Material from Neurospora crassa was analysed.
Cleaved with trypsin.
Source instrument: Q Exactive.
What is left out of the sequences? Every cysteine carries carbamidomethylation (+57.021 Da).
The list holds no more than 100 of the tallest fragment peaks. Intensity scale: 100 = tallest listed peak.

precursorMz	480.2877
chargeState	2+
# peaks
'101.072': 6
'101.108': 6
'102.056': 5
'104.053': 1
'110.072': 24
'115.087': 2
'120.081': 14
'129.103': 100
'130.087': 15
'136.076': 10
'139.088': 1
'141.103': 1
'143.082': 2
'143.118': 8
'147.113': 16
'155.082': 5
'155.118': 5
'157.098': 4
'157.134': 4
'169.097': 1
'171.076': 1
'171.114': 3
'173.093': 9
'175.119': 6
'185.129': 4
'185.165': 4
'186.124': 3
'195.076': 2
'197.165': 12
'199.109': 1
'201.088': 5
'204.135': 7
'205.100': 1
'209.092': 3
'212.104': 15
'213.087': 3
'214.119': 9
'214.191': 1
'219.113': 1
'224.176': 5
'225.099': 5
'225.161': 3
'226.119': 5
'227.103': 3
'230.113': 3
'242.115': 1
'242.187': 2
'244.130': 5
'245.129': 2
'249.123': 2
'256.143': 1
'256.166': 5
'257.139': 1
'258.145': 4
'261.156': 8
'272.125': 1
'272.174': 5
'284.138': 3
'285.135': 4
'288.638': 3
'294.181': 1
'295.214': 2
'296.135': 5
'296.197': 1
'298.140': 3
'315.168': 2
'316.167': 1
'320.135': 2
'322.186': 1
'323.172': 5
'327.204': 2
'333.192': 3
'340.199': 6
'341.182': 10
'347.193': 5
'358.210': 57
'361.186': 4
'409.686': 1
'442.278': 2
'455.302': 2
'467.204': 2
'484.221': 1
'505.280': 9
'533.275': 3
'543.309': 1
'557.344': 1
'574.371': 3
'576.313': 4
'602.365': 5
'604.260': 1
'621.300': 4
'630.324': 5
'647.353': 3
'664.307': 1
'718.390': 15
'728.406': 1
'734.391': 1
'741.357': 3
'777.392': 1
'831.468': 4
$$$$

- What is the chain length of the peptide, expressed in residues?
  It contains 9 residues.

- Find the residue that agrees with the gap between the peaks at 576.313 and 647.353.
  Taking the difference yields 71.040, in agreement with alanine (A), residue mass 71.037.

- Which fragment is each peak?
  101.108: a1
120.081: immonium F
129.103: y1-H2O
130.087: y1-NH3
147.113: y1
214.119: internal AAA
214.191: a2
224.176: b2-H2O
225.161: b2-NH3
242.187: b2
244.130: y2-NH3
256.166: internal LAA
261.156: y2
295.214: b3-H2O
296.197: b3-NH3
316.167: internal AFP
327.204: internal LAAA
340.199: y3-H2O
341.182: y3-NH3
358.210: y3
361.186: internal AAAF
455.302: b5
505.280: y4
574.371: a6
576.313: y5
602.365: b6
630.324: y6-NH3
647.353: y6
718.390: y7
831.468: y8

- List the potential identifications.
  KLAAAFPNK [99%]